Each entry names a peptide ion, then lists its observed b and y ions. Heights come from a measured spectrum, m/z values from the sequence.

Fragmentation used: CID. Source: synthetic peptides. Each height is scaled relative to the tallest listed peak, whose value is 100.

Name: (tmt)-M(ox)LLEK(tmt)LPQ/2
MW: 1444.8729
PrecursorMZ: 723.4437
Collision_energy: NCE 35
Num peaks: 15
244.129 8 y2
357.213 1 y3
377.206 4 b1
490.290 3 b2
535.345 1 y7++
545.341 10 b5++
601.883 100 b6++
603.374 18 b3
650.409 12 b7++
732.416 4 b4
843.514 7 y5
956.598 5 y6
1069.682 6 y7
1089.674 3 b5
1202.758 11 b6

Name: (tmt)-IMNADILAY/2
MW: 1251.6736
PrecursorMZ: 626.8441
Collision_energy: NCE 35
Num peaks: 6
253.118 37 y2
366.202 25 y3
774.402 12 b5
887.486 100 b6
1000.570 87 b7
1071.607 12 b8

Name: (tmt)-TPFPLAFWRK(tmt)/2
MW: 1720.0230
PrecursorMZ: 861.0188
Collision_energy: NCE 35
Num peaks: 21
331.218 27 b1
376.276 23 y1
525.327 7 y6++
532.377 3 y2
573.853 15 y7++
575.339 11 b3
647.387 2 y8++
672.392 2 b4
673.385 9 b9++
695.914 55 y9++
718.456 4 y3
785.476 8 b5
865.525 4 y4
936.562 6 y5
1003.581 3 b7
1049.646 3 y6
1146.698 26 y7
1189.661 2 b8
1293.767 3 y8
1345.762 15 b9
1390.820 100 y9

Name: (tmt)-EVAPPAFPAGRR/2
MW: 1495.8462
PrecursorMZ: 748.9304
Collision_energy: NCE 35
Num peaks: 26
331.220 14 y2
359.213 40 b1
388.242 1 y3
436.248 2 y8++
458.281 49 b2
459.279 12 y4
484.775 8 y9++
520.293 4 y10++
529.318 89 b3
556.331 9 y5
569.828 44 y11++
626.371 8 b4
661.875 70 b11++
703.400 11 y6
723.424 6 b5
774.437 2 y7
794.461 27 b6
871.490 7 y8
941.529 22 b7
968.542 50 y9
1038.582 1 b8
1039.580 13 y10
1109.619 3 b9
1138.648 16 y11
1166.641 4 b10
1322.742 100 b11

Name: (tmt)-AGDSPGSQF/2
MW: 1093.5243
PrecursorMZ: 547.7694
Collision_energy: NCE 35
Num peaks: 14
166.086 4 y1
294.145 12 y2
301.207 1 b1
358.229 12 b2
381.177 2 y3
438.198 1 y4
473.256 28 b3
535.251 58 y5
560.288 100 b4
622.283 19 y6
657.341 1 b5
714.362 18 b6
801.394 32 b7
929.453 19 b8

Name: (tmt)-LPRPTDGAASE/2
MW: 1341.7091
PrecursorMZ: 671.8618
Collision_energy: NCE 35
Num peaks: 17
235.092 2 y2
343.254 13 b1
397.758 2 b5++
434.188 1 y5
455.271 100 b6++
483.782 3 b7++
519.301 7 b8++
549.215 3 y6
554.819 10 b9++
596.408 5 b3
598.335 21 b10++
650.263 14 y7
747.316 3 y8
909.536 3 b6
1000.469 26 y10
1037.594 2 b8
1108.631 3 b9

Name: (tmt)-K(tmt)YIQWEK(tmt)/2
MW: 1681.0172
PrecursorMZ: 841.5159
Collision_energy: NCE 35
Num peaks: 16
376.276 79 y1
496.321 10 b4++
505.318 37 y2
548.305 1 y6++
587.428 86 b1
589.360 9 b5++
653.882 31 b6++
691.398 84 y3
750.491 69 b2
819.456 67 y4
863.576 55 b3
932.540 45 y5
991.634 78 b4
1095.604 100 y6
1177.713 39 b5
1306.756 86 b6

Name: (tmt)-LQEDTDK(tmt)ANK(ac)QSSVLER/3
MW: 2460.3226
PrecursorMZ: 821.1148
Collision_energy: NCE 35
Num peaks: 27
343.254 5 b1
417.246 2 y3
471.313 5 b2
516.314 1 y4
600.355 6 b3
603.346 3 y5
644.861 7 b7++
680.380 8 b8++
690.378 7 y6
715.382 34 b4
737.401 12 b9++
765.944 100 y11++
822.454 1 b10++
873.981 55 y13++
886.483 11 b11++
929.999 8 b12++
931.457 51 b6
973.515 7 b13++
988.542 5 y8
996.016 6 y15++
1023.049 9 b14++
1060.045 11 y16++
1079.591 8 b15++
1102.585 5 y9
1144.113 20 b16++
1173.622 5 y10
1530.880 1 y11

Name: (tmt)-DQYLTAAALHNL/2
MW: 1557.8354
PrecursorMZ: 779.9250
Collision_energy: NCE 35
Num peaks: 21
246.145 2 y2
345.197 16 b1
383.204 39 y3
462.269 21 y9++
473.256 6 b2
496.288 27 y4
567.325 8 y5
607.830 1 y11++
636.319 16 b3
638.362 11 y6
657.356 100 b10++
709.399 6 y7
749.403 38 b4
810.447 4 y8
850.451 13 b5
921.488 19 b6
923.531 12 y9
992.525 29 b7
1063.562 54 b8
1086.594 1 y10
1176.646 55 b9